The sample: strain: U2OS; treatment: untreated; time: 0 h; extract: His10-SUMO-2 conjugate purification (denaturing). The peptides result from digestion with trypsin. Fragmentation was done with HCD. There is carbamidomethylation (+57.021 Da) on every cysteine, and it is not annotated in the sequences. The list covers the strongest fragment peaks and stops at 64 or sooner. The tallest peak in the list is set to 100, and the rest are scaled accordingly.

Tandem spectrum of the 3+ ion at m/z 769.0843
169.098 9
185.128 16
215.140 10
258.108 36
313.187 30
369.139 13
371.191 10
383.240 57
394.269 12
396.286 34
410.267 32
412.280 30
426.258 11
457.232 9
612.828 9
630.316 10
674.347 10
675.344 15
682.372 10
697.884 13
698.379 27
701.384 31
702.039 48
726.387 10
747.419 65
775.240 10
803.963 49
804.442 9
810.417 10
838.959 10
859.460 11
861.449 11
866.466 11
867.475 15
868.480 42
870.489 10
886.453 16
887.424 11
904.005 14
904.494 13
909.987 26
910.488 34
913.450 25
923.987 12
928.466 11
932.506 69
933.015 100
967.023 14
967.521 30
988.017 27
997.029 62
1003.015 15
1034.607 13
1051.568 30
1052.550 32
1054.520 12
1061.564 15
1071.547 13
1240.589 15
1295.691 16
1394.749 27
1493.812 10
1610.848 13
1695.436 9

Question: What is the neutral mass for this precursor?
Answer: Result 2304.231 Da; calc: (m/z − 1.00728) × 3.

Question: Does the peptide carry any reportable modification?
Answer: None.

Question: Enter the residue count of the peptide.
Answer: Length: 21 residues.

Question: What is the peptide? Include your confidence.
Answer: ALQEGAEIVVCTPGRLIDHVK - 0.99

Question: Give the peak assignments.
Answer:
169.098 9 unknown
185.128 16 b2
215.140 10 unknown
258.108 36 int QE
313.187 30 b3
369.139 13 unknown
371.191 10 int LQE
383.240 57 y3
394.269 12 unknown
396.286 34 unknown
410.267 32 unknown
412.280 30 unknown
426.258 11 unknown
457.232 9 unknown
612.828 9 unknown
630.316 10 unknown
674.347 10 unknown
675.344 15 unknown
682.372 10 unknown
697.884 13 y12++
698.379 27 unknown
701.384 31 unknown
702.039 48 unknown
726.387 10 unknown
747.419 65 y13++
775.240 10 unknown
803.963 49 y14++
804.442 9 unknown
810.417 10 unknown
838.959 10 b16-H2O++
859.460 11 y15-H2O++
861.449 11 unknown
866.466 11 unknown
867.475 15 unknown
868.480 42 y15++
870.489 10 unknown
886.453 16 unknown
887.424 11 unknown
904.005 14 y16++
904.494 13 b17++
909.987 26 unknown
910.488 34 unknown
913.450 25 unknown
923.987 12 y17-NH3++
928.466 11 unknown
932.506 69 y17++
933.015 100 y17++ iso1
967.023 14 unknown
967.521 30 unknown
988.017 27 y18-H2O++
997.029 62 y18++
1003.015 15 unknown
1034.607 13 y9
1051.568 30 unknown
1052.550 32 y19-NH3++
1054.520 12 unknown
1061.564 15 unknown
1071.547 13 b20-NH3++
1240.589 15 unknown
1295.691 16 y11
1394.749 27 y12
1493.812 10 y13
1610.848 13 unknown
1695.436 9 unknown

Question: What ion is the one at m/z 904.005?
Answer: Peak at m/z 904.005, assigned y16++: the last 16 residues (AEIVVCTPGRLIDHVK), charge 2+.

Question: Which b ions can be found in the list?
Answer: b2, b3 and b17.

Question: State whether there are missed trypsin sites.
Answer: The number of missed sites is 1: after R15.